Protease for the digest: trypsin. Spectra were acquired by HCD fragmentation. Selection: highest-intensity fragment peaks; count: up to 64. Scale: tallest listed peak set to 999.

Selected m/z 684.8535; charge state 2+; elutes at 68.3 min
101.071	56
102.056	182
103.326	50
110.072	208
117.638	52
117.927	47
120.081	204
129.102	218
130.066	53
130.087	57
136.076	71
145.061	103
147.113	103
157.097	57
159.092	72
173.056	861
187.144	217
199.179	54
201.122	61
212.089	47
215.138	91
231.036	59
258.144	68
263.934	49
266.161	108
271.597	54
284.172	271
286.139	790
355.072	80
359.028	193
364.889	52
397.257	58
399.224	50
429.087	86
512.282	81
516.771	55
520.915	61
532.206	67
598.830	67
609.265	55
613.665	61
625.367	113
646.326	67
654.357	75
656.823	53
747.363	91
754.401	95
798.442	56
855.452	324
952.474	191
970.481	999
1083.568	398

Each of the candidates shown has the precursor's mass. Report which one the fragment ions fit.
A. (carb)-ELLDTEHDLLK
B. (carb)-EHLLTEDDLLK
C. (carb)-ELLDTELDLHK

C; (carb)-ELLDTELDLHK.

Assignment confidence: almost certain, 99%
Assignments: 102.06 [E immonium] | 110.07 [H immonium] | 129.10 [y1-H2O] | 130.09 [y1-NH3] | 145.06 [a1] | 147.11 [y1] | 173.06 [b1] | 258.14 [a2] | 266.16 [y2-H2O] | 284.17 [y2] | 286.14 [b2] | 397.26 [y3] | 399.22 [b3] | 512.28 [y4] | 598.83 [y10++] | 625.37 [y5] | 855.45 [y7] | 952.47 [y8-H2O] | 970.48 [y8] | 1083.57 [y9]